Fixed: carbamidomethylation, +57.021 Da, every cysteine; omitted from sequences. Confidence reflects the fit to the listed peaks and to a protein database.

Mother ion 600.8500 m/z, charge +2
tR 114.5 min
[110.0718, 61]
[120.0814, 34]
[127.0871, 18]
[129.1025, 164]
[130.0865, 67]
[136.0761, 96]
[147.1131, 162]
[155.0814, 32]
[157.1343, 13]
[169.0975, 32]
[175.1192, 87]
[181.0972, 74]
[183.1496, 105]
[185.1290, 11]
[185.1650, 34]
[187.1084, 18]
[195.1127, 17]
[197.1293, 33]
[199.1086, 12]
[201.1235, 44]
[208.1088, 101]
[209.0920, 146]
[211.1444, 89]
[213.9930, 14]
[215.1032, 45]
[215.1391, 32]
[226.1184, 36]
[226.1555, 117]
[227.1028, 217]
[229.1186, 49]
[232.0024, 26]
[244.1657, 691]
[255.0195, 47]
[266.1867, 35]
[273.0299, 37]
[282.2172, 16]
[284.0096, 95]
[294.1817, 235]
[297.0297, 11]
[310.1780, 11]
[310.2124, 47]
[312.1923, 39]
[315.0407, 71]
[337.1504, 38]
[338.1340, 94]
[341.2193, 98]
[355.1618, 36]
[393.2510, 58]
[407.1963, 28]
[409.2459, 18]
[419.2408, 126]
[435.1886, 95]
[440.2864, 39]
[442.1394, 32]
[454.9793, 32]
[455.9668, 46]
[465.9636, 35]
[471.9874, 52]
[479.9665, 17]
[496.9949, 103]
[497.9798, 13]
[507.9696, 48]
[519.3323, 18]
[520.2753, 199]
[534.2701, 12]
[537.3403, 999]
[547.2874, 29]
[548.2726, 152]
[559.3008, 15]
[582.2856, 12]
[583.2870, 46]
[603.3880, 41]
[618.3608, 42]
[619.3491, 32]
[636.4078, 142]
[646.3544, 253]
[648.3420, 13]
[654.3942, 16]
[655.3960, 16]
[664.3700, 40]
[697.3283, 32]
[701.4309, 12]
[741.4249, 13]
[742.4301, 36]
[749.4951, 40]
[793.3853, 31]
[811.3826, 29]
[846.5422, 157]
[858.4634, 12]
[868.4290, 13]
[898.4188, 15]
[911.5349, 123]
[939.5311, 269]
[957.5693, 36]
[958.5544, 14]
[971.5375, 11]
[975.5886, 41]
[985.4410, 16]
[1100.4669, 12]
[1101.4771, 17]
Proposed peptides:
#1 QPEPLVPPVPK - 90%
Modifications: none
Elemental formula: C57H93N13O15
Theoretical neutral mass: 1199.6914 Da
Intensity explained: 66%
Source protein: Serine palmitoyltransferase 1 (SPTLC1, O15269)
Location: 65-75
Species: Homo sapiens
Measured neutral mass: 1199.685 Da
Residues whose order the peaks leave open: Q1-P2, P8-V9
What each peak is:
y5 537.34
y2 244.17
b9-18 939.53
b6-18 646.35
VPP internal 294.18
PE internal 227.10
y1-18 129.10
y1 147.11
y8 846.54
b5-17 548.27
b2-17 209.09
y6 636.41
y2-18 226.16
PL-28 internal 183.15
b2-18 208.11
b4-17 435.19
b3-17 338.13
PL internal 211.14
y1-17 130.09
VPPV internal 393.25
PLV internal 310.21
y9 975.59
PLVPPV internal 603.39
y7 749.50
b6 664.37
y4 440.29
b3-18 337.15
b3 355.16
b2 226.12
y9-18 957.57
VP internal 197.13
b5-18 547.29
PP internal 195.11
y9-17 958.55
PE-28 internal 199.11

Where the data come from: The biological source of the sample is Homo sapiens. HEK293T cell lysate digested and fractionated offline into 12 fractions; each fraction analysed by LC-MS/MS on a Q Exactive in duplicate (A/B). Sample conditions: strain: HEK293T; material: cells; method: Q Exactive, data-dependent MS/MS. Fragmentation mode: HCD.